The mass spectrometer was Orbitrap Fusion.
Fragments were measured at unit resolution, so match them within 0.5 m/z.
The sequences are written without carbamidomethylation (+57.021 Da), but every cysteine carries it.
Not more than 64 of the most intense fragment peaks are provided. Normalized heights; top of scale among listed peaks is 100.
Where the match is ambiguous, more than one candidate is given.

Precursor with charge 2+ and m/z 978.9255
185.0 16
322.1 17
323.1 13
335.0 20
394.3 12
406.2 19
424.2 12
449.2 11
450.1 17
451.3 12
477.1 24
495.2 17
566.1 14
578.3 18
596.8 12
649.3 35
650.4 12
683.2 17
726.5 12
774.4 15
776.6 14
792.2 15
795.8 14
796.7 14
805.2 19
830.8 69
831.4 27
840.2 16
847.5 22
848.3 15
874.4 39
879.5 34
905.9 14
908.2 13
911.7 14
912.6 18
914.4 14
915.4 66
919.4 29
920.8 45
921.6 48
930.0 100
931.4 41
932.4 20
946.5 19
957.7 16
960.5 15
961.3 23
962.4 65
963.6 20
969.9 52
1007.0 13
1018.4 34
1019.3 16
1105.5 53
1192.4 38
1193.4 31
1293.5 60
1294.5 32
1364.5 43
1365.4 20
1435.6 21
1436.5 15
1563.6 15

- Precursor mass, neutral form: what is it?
  M = (m/z − 1.00728) × 2 = 1955.836 Da.

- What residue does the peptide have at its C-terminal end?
  R, that is, arginine.

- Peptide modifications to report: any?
  Yes. To be listed: phosphorylation on S2 and a heavy SILAC label on R19.

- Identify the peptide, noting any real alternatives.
  ES[Phospho]PGAAATSSSGPQAQQHR[Label:13C(6)15N(4)] (99%)

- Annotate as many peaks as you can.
  p-H3PO4^2: 930.0
y17^2: 830.8
y12: 1293.5
y10: 1105.5
p-H2O^2: 969.9
y13: 1364.5
y8: 931.4
y7: 874.4
y11: 1192.4
y5: 649.3
y9: 1018.4
y12 iso1: 1294.5
y11 iso1: 1193.4
y14: 1435.6
y8 iso1: 932.4
y13 iso1: 1365.4
y4: 578.3
y2: 322.1
y3: 450.1
b6-H3PO4: 495.2
y1: 185.0
y9 iso1: 1019.3
y14 iso1: 1436.5
y16: 1563.6
y8-NH3 or y18^2: 914.4
b7-H3PO4: 566.1
y5 iso1: 650.4
b5-H3PO4: 424.2
y11^2: 596.8

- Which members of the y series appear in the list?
  y1, y2, y3, y4, y5, y7, y8, y9, y10, y11, y12, y13, y14, y16 and y17.

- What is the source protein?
  7SK snRNA methylphosphate capping enzyme (MEPCE, Q7L2J0), residues 68 to 86.

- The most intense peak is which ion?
  m/z 930.0 is due to p-H3PO4^2, that is, the whole peptide after loss of phosphoric acid.